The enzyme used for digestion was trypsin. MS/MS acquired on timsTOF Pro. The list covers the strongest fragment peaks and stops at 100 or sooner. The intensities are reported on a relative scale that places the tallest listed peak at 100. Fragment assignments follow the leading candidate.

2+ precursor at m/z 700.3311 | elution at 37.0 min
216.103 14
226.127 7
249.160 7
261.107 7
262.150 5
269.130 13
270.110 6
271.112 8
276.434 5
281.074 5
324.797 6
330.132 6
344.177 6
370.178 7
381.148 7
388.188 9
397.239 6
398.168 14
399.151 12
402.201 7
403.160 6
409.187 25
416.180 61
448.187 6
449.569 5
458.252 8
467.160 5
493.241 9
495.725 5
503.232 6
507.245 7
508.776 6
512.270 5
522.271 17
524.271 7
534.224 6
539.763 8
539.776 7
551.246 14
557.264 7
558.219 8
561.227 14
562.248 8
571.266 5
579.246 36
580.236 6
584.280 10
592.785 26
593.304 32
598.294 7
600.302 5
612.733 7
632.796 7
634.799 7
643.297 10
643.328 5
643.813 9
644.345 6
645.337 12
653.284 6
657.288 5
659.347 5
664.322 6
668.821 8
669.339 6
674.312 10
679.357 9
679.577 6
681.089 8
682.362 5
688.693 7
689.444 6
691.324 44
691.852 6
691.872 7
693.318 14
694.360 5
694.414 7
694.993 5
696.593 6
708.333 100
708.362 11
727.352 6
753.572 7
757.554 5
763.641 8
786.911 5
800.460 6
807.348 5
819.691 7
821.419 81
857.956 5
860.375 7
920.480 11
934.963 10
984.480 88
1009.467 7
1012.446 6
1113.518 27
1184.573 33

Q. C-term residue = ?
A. That is arginine (R).

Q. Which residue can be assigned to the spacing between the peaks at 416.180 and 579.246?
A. A residue mass of 163.063, that of tyrosine (Y), matches the observed gap of 163.066.

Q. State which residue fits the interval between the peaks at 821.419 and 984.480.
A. A residue mass of 163.063, that of tyrosine (Y), matches the observed gap of 163.061.

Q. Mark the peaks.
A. 262.150 is y2 +SR, 409.187 is y3 +M(ox), 522.271 is y4 +I, 593.304 is y5 +A, 708.333 is y6 +D, 821.419 is y7 +I, 984.480 is y8 +Y, 1113.518 is y9 +E, 557.264 is y9++, 1184.573 is y10 +A, 592.785 is y10++, 643.297 is y11++ +T, 416.180 is b4, 579.246 is b5 +Y, 807.348 is b7 +ID, 402.201 is y7-H2O++, 920.480 is y8-CH4SO, 584.280 is y10-NH3++, 634.799 is y11-NH3++, 270.110 is b3-NH3, 398.168 is b4-H2O, 399.151 is b4-NH3, 561.227 is b5-H2O, 674.312 is b6-H2O, 860.375 is b8-H2O, 551.246 is a5, 691.324 is parent-H2O++

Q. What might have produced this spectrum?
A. NTAEYIDAIM(ox)SR
Confidence in the match: 0.99
Not ruled out: -

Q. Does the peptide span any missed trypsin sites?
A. Zero.